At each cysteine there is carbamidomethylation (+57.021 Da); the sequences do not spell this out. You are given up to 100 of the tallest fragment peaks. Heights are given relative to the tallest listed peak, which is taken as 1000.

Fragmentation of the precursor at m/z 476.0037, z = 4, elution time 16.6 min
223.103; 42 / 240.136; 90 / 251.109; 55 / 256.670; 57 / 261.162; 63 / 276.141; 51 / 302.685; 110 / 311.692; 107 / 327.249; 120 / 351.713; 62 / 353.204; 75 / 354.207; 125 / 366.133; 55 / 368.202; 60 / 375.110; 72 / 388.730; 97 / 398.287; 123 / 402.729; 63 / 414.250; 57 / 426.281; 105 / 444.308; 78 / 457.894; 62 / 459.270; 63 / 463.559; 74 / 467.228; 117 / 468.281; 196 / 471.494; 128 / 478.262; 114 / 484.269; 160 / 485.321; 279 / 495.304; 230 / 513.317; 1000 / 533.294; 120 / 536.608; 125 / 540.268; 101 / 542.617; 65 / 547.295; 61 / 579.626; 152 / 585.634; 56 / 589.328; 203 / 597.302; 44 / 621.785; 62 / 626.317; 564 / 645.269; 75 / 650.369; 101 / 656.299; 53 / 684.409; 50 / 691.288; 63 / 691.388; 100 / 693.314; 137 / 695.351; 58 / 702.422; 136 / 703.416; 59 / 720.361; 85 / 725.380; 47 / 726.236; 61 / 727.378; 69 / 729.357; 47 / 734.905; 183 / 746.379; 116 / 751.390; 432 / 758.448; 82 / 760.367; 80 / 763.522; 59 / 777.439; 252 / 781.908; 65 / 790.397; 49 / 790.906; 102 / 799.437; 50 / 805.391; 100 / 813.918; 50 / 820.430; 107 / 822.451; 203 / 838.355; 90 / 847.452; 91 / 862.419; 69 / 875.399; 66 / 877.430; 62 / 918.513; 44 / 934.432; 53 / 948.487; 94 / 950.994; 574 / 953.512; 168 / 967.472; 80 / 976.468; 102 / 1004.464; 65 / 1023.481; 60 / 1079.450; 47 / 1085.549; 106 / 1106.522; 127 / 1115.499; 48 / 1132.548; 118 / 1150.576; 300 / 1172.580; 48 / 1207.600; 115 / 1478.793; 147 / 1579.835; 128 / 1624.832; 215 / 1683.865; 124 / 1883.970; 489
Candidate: RVVASHTAIFREEEEK
How sure: 99%
Runners-up: none
Modifications: none
Theoretical neutral mass: 1899.9803 Da
Backbone bonds with an ion: 8 of 15
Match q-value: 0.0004
Measured neutral mass: 1899.986 Da
Residues whose order the peaks leave open: R1-A4, F10-E14
What each peak is:
mz,ion
540.27,y8++
1150.58,y9
626.32,y10++
463.56,y11+++
426.28,b4
513.32,b5
650.37,b6
822.45,b8
468.28,b9++
542.62,b14+++
585.63,b15+++
645.27,y5-H2O
1132.55,y9-H2O
729.36,y12-H2O++
495.30,b5-H2O
402.73,b8-H2O++
918.51,b9-NH3
459.27,b9-H2O++
533.29,b10-NH3++
1478.79,b13-H2O
327.25,a3
398.29,a4
485.32,a5
471.49,prec-H2O++++
950.99,prec++

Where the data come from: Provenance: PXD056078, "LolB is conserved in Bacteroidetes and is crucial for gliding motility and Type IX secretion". The sample was taken from Flavobacterium johnsoniae. The peptides result from digestion with trypsin. Spectra were acquired on timsTOF Pro.